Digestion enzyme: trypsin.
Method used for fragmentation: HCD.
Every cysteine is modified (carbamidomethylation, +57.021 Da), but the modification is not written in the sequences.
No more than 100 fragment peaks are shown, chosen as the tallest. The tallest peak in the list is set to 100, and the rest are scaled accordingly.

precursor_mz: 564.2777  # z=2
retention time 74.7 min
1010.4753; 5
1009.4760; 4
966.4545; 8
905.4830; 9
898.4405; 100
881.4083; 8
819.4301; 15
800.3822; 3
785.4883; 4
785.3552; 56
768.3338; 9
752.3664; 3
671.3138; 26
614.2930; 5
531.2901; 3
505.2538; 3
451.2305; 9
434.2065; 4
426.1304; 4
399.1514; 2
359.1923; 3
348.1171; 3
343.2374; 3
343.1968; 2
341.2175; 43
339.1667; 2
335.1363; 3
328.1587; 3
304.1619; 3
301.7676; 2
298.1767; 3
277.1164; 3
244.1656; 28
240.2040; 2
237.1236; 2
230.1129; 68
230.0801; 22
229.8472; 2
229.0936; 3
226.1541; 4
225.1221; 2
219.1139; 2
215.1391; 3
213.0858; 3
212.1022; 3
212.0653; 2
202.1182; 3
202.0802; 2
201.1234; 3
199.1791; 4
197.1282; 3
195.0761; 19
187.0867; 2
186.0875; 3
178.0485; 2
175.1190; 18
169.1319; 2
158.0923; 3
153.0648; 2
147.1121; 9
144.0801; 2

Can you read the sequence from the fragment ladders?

Given a precursor m/z of 564.2777 and a charge of 2+, the neutral mass equals 1126.541 Da.

The y ions, taken from the C-terminus, build up from water plus a proton (19.018):
y1 175.1190: +156.1012 = R
y2 304.1619: +129.0429 = E
y3 451.2305: +147.0686 = F
y4 614.2930: +163.0625 = Y
y5 671.3138: +57.0208 = G
y6 785.3552: +114.0414 = N
y7 898.4405: +113.0853 = L/I
Remainder from the last y ion to MH+: 229.11 = a gap, perhaps Q + T

Starting from a proton (1.007), the b series reads from the N-terminus:
b2 230.1129: +229.1056 = a gap, perhaps Q + T
b3 343.1968: +113.0839 = L/I

Putting the steps together: <229.1056>LNGYFER. This is not a full sequence. Any L could be I.

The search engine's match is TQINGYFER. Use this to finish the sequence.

TQ weighs 229.106, for the gap of 229.1056.
Its calculated mass is 1126.541 Da, and the precursor gives 1126.541.

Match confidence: 0.99
Explained peaks: y1-NH3 (158.0923), y1 (175.1190), a2 (202.1182), b2-H2O (212.1022), b2-NH3 (213.0858), b2 (230.1129), FE internal (277.1164), y2 (304.1619), NGY internal (335.1363), b3 (343.1968), y3-NH3 (434.2065), y3 (451.2305), y4 (614.2930), y5 (671.3138), y6-NH3 (768.3338), y6 (785.3552), y7-NH3 (881.4083), y7 (898.4405), y8-NH3 (1009.4760), y8-NH3+i (1010.4753)